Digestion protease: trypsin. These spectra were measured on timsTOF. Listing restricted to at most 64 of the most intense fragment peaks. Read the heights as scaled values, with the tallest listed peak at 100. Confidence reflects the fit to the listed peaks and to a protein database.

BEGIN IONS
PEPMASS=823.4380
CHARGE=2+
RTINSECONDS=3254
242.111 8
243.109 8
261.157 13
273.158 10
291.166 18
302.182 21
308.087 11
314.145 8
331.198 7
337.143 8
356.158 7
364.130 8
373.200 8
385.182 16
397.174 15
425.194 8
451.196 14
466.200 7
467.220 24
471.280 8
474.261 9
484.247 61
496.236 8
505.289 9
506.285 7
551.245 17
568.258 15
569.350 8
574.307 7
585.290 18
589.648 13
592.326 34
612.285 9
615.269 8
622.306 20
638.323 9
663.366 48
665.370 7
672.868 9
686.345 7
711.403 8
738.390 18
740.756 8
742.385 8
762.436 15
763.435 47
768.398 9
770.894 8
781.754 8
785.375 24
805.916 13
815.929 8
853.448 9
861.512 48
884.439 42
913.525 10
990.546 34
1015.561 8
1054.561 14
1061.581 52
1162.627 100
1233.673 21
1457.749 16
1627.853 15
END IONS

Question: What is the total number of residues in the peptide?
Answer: Peptide length = 17 residues.

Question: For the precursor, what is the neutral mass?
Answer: 1644.861 Da, from (m/z − 1.00728) × 2.

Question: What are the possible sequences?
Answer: AVNQATAEVVASTISGK
Estimated confidence: 99%

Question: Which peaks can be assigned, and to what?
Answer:
* 243.109 = internal-NQ
* 273.158 = y3-H2O
* 291.166 = y3
* 314.145 = internal-NQA
* 467.220 = b5-NH3
* 484.247 = b5
* 505.289 = y5
* 585.290 = b6
* 592.326 = y6
* 638.323 = b7-H2O
* 663.366 = y7
* 738.390 = y15(2+)
* 762.436 = y8
* 785.375 = b8
* 861.512 = y9
* 884.439 = b9
* 990.546 = y10
* 1054.561 = b11
* 1061.581 = y11
* 1162.627 = y12
* 1233.673 = y13
* 1457.749 = y15-H2O

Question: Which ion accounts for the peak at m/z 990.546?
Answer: The ion y10 gives the peak at m/z 990.546; it corresponds to the last 10 residues (EVVASTISGK), charge 1+.

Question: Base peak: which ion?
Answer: Ion: y12. m/z: 1162.627. Corresponds to the last 12 residues (TAEVVASTISGK), charge 1+.